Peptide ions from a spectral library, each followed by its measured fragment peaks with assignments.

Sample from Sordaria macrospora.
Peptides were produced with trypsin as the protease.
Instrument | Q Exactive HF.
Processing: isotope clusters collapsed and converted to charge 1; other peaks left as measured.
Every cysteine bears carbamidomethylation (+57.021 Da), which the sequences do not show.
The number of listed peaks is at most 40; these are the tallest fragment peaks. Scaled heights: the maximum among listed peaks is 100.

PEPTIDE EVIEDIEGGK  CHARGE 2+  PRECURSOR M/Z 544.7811
84.045   7 "imm(E-H2O)" | 84.082   24 "imm(K-NH3)" | 86.097   92 "imm(L/I)" | 101.072   8 | 102.056   7 "a1" |
106.033   9 | 110.072   17 | 120.081   10 | 129.103   51 "y1-H2O" | 133.043   8 |
136.076   28 | 147.113   14 "y1" | 157.134   9 | 175.121   15 | 179.049   12 |
183.113   19 | 185.129   9 | 187.108   10 "y2-NH3" | 201.124   100 "a2" | 213.088   22 |
218.061   7 | 228.135   23 | 229.119   41 "b2" | 247.112   20 | 261.156   13 "y3" |
341.183   8 | 390.199   7 "y4" | 469.280   30 | 516.292   12 | 533.238   8 |
580.313   17 | 618.313   16 "y6" | 630.378   7 | 633.341   12 | 732.408   10 |
747.357   22 "y7" | 761.384   18 | 860.449   34 "y8" | 924.627   8 | 1087.657   13
Confidence in the match: 99%

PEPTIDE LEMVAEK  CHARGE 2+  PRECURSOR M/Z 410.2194
70.066   4 | 72.082   11 "imm(V)" | 84.082   2 "imm(K-NH3)" | 86.097   100 "imm(L/I)" | 102.056   5 "imm(E)" |
104.053   2 "imm(M)" | 129.103   7 "y1-H2O" | 130.086   4 "y1-NH3" | 147.113   10 "y1" | 173.129   6 |
175.119   11 | 185.165   21 | 197.129   3 | 201.088   4 "internal AE" | 201.124   3 |
203.122   4 "internal MV-CO" | 213.161   5 | 215.140   30 "a2" | 231.116   5 "internal MV" | 243.134   14 "b2" |
258.145   5 "y2-H2O" | 261.090   2 "internal EM" | 276.156   6 "y2" | 302.154   4 "internal MVA" | 304.157   3 |
342.148   3 | 347.193   17 "y3" | 353.681   2 | 431.196   3 "internal EMVA" | 446.262   6 "y4" |
460.253   8 | 504.241   4 | 505.242   6 | 543.289   19 | 577.302   20 "y5" |
607.287   9 | 617.323   2 | 618.327   6 | 705.365   6 | 706.348   12 "y6"
Confidence in the match: 99%

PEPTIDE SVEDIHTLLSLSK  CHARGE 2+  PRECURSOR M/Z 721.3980
110.072   24 "imm(H)" | 120.081   27 | 129.103   40 "y1-H2O" | 130.087   18 "y1-NH3" | 136.076   26 |
147.113   28 "y1" | 159.092   19 | 159.113   100 "a2" | 175.120   16 | 183.149   9 |
187.108   64 "b2" | 187.144   11 "internal TL-CO" | 201.124   10 "internal LS" | 215.139   16 "internal TL" | 216.135   12 "y2-H2O" |
226.155   10 | 234.145   48 "y2" | 244.166   21 | 245.078   12 "internal ED" | 316.152   12 "b3" |
347.230   10 "y3" | 431.177   37 "b4" | 431.260   10 | 434.263   19 "y4" | 547.349   12 "y5" |
660.433   16 "y6" | 681.317   12 "b6" | 761.481   37 "y7" | 782.368   12 "b7" | 877.442   17 "b8-H2O" |
880.523   20 "y8-H2O" | 895.458   9 "b8" | 898.538   66 "y8" | 1011.623   21 "y9" | 1077.560   19 "b10-H2O" |
1126.639   12 "y10" | 1237.681   20 "y11-H2O" | 1255.698   42 "y11" | 1423.790   17 | 2047.873   9
Confidence in the match: 99%

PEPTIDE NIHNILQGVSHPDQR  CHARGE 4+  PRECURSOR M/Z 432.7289
120.081   12 | 129.103   13 | 136.076   17 | 165.055   7 | 166.061   7 |
168.077   8 | 175.119   12 "y1" | 182.081   15 | 187.145   13 | 197.103   8 "internal SH-CO" |
200.140   13 "a2" | 225.099   14 "internal SH" | 235.120   20 "internal HP" | 252.112   14 "internal HN" | 286.152   6 "y2-NH3" |
303.178   100 "y2" | 315.204   13 | 339.209   7 | 347.185   7 "b3-H2O" | 365.193   21 "b3" |
381.188   6 "internal GVSH" | 406.186   12 | 410.728   10 | 464.227   9 | 479.237   40 "b4" |
492.223   10 | 503.246   15 "y9-H2O 2+" | 505.258   13 | 515.259   78 "y4" | 564.325   25 "a5" |
575.292   6 "b5-NH3" | 592.321   43 "b5" | 652.322   56 "y5" | 704.298   9 | 739.347   31 "y6" |
753.373   18 | 864.493   93 | 895.440   17 "y8" | 1006.475   35 "y9-NH3" | 1258.698   6
Confidence in the match: 99%

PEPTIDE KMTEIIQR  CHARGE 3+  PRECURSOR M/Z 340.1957
72.082   18 | 74.061   5 "imm(T)" | 84.045   9 "imm(E-H2O)" | 84.081   23 "imm(K-NH3)" | 86.097   100 "imm(L/I)" |
102.056   6 "imm(E)" | 126.056   6 | 129.103   13 | 136.076   13 | 147.113   5 |
154.050   6 | 171.075   5 | 175.119   31 "y1" | 189.087   15 | 203.023   17 |
203.104   7 | 204.134   12 | 215.141   6 | 217.082   5 | 222.656   10 |
223.108   11 | 235.144   7 | 260.143   5 "b2" | 286.151   10 "y2-NH3" | 303.177   42 "y2" |
315.203   5 | 337.702   5 | 359.029   44 | 402.721   5 | 416.262   33 "y3" |
418.267   7 | 427.279   6 | 458.766   5 | 490.234   6 "b4" | 670.362   8 |
688.376   8 | 755.453   30 | 787.480   12 | 801.459   9 | 917.516   14
Confidence in the match: 99%